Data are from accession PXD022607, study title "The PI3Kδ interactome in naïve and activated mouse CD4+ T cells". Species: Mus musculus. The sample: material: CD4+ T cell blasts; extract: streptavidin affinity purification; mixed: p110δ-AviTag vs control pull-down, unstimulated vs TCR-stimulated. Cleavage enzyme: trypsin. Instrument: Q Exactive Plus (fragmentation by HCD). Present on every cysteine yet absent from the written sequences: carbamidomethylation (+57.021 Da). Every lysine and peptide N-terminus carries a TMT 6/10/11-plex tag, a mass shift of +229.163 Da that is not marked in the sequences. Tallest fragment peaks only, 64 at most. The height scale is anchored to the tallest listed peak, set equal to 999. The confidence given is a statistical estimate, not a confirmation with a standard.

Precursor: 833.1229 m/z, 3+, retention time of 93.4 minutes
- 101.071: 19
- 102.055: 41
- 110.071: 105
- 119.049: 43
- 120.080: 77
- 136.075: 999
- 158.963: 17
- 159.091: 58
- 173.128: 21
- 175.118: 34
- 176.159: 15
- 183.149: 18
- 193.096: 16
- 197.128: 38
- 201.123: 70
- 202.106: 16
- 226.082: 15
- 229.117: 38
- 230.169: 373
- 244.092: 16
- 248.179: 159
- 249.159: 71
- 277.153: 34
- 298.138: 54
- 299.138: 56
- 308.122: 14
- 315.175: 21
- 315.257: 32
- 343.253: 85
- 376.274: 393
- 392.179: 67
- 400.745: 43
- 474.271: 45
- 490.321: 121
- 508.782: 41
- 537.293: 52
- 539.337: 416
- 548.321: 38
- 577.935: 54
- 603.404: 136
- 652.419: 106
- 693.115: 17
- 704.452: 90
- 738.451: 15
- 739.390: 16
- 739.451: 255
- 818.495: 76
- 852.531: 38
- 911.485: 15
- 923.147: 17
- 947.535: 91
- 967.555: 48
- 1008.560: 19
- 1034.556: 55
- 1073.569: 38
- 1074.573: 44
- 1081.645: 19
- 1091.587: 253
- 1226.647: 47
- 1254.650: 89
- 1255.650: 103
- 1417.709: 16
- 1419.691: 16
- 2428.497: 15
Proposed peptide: LFLTNESGYYLDISLYK
How sure: 99%
PTMs: only the fixed ones
Theoretical neutral mass: 2496.3558 Da
Mass error: -3.6 ppm
Matched intensity: 79%
Backbone bonds with an ion: 15 of 16
Stretches of unproven order: S7-G8
Fragment assignments: 102.055 imm E; 120.080 imm F; 136.075 imm Y; 173.128 int. IS-CO; 201.123 int. IS; 226.082 int. NE-H2O; 229.117 int. LD; 230.169 cleaved tag; 244.092 int. NE; 249.159 int. YL-CO; 277.153 int. YL; 308.122 int. SGY; 315.257 a1; 343.253 b1; 376.274 y1; 392.179 int. YLD; 490.321 b2; 539.337 y2; 603.404 b3; 652.419 y3; 704.452 b4; 739.451 y4; 818.495 b5; 852.531 y5; 947.535 b6; 967.555 y6; 1073.569 b8-H2O; 1074.573 b8-H2O iso1; 1091.587 b8; 1226.647 a9; 1254.650 b9; 1255.650 b9 iso1; 1417.709 b10